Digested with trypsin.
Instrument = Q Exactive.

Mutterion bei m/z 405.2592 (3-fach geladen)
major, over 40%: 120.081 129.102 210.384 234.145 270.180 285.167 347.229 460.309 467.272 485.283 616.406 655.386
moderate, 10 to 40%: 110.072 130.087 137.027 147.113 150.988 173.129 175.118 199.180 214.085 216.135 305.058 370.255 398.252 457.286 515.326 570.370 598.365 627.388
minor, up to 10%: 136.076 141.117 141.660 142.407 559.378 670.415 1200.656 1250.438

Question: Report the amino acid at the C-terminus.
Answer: The residue is lysine (K).

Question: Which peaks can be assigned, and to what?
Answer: 129.102 is y1-H2O, 130.087 is y1-NH3, 147.113 is y1, 216.135 is y2-H2O, 234.145 is y2, 270.180 is LGV internal, 285.167 is b2, 347.229 is y3, 370.255 is a3, 398.252 is b3, 457.286 is a4, 460.309 is y4, 467.272 is b4-H2O, 485.283 is b4, 559.378 is y5, 570.370 is a5, 598.365 is b5, 616.406 is y6, 655.386 is b6

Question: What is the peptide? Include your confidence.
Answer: RQLSLGVLLSK, 0.99

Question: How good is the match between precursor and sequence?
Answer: Calculation gives m/z 405.2591, hence an error of +0.3 ppm.

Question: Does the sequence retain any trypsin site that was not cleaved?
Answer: n = 1; after R1.

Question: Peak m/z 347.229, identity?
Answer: m/z 347.229 is labelled y3, which refers to the last 3 residues (LSK), charge 1+.

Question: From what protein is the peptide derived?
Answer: DNA polymerase III subunit alpha (dnaE, O34623), residues 952 to 962.